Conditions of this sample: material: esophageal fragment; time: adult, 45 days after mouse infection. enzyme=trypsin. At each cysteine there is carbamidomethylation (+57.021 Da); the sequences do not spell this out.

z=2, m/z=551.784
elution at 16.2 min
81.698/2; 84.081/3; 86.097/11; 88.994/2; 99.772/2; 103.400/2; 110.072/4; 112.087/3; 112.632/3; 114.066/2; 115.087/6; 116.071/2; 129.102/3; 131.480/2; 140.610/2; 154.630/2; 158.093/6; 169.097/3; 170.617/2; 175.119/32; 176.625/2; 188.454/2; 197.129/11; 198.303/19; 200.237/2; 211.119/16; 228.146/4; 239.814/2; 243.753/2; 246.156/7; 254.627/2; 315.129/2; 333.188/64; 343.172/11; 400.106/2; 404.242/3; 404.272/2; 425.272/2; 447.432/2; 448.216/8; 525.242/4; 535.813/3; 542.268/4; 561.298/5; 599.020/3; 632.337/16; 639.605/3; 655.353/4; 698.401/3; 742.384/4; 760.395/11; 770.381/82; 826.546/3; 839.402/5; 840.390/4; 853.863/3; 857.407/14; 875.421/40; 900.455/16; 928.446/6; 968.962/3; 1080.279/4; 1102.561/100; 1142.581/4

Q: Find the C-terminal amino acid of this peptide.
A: Arginine, written R.

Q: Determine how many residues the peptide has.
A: The peptide is 10 residues long.

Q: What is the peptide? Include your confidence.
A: ARDQAIDSAR
Estimated confidence: very high, 99%

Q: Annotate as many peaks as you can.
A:
175.119: y1
246.156: y2
333.188: y3
448.216: y4
561.298: y5
632.337: y6
760.395: y7
875.421: y8
228.146: b2
343.172: b3
542.268: b5
655.353: b6
770.381: b7
857.407: b8
928.446: b9
158.093: y1-NH3
742.384: y7-H2O
211.119: b2-NH3
525.242: b5-NH3
839.402: b8-H2O
840.390: b8-NH3
900.455: a9
1102.561: prec
315.129: int DQA
86.097: immonium L/I
112.087: immonium R-NH3

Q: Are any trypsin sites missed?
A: 1 altogether: after R2.